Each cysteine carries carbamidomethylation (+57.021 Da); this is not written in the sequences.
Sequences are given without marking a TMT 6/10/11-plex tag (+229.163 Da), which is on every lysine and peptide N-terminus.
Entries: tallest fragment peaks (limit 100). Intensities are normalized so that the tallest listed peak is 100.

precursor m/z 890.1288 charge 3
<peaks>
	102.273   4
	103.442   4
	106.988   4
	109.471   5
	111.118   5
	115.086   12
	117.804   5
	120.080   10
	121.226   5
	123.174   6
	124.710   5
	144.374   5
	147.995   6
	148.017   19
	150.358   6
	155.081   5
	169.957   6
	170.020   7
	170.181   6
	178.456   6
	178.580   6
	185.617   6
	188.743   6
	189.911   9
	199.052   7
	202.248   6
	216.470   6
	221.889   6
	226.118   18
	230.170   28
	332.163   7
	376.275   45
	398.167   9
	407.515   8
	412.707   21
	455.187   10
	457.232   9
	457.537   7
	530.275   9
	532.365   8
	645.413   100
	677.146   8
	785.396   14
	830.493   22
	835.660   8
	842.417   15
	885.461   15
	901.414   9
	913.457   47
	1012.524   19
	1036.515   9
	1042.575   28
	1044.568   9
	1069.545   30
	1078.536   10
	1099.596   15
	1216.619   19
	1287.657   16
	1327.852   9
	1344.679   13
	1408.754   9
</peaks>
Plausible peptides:
#1 GENGPTGAVGFAGPQGPDGQP(ox)GVK (90%)
Mods: oxidation on P21
Chemical formula: C110[13C]8H184N30[15N]2O38
Precursor error: -0.5 ppm
Backbone bonds with an ion: 15 of 23
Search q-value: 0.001
Observed mass: 2667.365 Da
Residues whose order the peaks leave open: G1-N3, G4-T6, P14-Q15, P17-D18, G19-Q20, G22-V23
Explained peaks: 376.28 y1+ | 532.37 y3+ | 645.41 y4+ | 830.49 y6+ | 1042.58 y8+ | 1099.60 y9+ | 530.28 b3+ | 785.40 b6+ | 842.42 b7+ | 913.46 b8+ | 1012.52 b9+ | 1069.55 b10+ | 1216.62 b11+ | 1287.66 b12+ | 1344.68 b13+ | 885.46 a8+ | 155.08 internal-GP | 226.12 internal-PQ | 398.17 internal-ENGP | 120.08 imm(F) | 230.17 tag ion

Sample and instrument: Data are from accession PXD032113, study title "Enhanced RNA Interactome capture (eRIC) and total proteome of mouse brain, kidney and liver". Derived from Mus musculus. The sample: strain: C57BL/6J; genotype: wild type. The peptides result from digestion with trypsin. Acquired on Orbitrap Fusion Lumos.